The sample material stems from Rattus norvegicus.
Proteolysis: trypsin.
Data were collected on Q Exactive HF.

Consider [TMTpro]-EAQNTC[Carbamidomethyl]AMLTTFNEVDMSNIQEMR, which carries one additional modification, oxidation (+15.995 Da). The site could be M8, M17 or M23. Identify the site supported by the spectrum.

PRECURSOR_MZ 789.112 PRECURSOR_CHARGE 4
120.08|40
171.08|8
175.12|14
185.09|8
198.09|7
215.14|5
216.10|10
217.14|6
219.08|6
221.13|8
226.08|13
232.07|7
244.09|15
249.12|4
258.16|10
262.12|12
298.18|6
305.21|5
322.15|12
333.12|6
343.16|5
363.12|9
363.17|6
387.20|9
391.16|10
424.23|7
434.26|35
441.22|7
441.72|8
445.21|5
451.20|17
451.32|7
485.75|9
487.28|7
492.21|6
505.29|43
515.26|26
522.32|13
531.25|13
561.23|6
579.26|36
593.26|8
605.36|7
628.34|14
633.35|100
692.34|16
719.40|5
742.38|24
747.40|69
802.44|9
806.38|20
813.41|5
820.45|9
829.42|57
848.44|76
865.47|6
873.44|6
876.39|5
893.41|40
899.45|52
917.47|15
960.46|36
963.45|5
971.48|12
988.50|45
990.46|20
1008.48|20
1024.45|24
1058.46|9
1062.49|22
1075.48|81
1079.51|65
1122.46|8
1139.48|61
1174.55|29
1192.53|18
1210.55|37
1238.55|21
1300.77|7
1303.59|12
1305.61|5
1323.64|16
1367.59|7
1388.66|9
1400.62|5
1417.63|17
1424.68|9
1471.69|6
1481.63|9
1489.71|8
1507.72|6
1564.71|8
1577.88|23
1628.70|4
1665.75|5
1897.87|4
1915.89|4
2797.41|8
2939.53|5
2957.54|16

Evidence: y4 at 579.26, y6 at 806.38 and y7 at 893.41. Fits M23. Does not fit M17. It is M23, and not M8, that fits y7 at 893.41, y9 at 1139.48 and b8 at 1210.55. [TMTpro]-EAQNTC[Carbamidomethyl]AMLTTFNEVDMSNIQEM[Oxidation]R, with M23 as the site.

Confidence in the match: near certain, 99%
Interpreted peaks:
- 120.08: imm. F
- 175.12: y1
- 198.09: int(NT-H2O)
- 215.14: int(LT)
- 216.10: int(NT)
- 219.08: int(MS)
- 221.13: int(TF-CO)
- 226.08: int(NE-H2O)
- 232.07: int(C[Carbamidomethyl]A)
- 244.09: int(NE)
- 249.12: int(TF)
- 258.16: y2-CH4SO
- 262.12: int(FN)
- 305.21: whole tag
- 322.15: y2
- 333.12: int(TC[Carbamidomethyl]A)
- 343.16: int(NEV)
- 363.12: int(C[Carbamidomethyl]AM)
- 363.17: int(TFN)
- 387.20: y3-CH4SO
- 391.16: int(FNE)
- 434.26: b1
- 451.20: y3
- 487.28: b2-H2O
- 492.21: int(TFNE)
- 505.29: b2
- 515.26: y4-CH4SO
- 579.26: y4
- 605.36: a3
- 628.34: y5-CH4SO
- 633.35: b3
- 692.34: y5
- 719.40: a4
- 742.38: y6-CH4SO
- 747.40: b4
- 806.38: y6
- 820.45: a5
- 829.42: y7-CH4SO
- 848.44: b5
- 876.39: y7-NH3
- 893.41: y7
- 960.46: y8-CH4SO
- 990.46: b6-H2O
- 1008.48: b6
- 1024.45: y8
- 1062.49: b7-NH3
- 1075.48: y9-CH4SO
- 1079.51: b7
- 1122.46: y9-NH3
- 1139.48: y9
- 1174.55: y10-CH4SO
- 1192.53: b8-H2O
- 1210.55: b8
- 1238.55: y10
- 1303.59: y11-CH4SO
- 1305.61: b9-H2O
- 1323.64: b9
- 1367.59: y11
- 1417.63: y12-CH4SO
- 1424.68: b10
- 1481.63: y12
- 1507.72: b11-H2O
- 1564.71: y13-CH4SO
- 1628.70: y13
- 1665.75: y14-CH4SO
- 1897.87: b14-H2O
- 1915.89: b14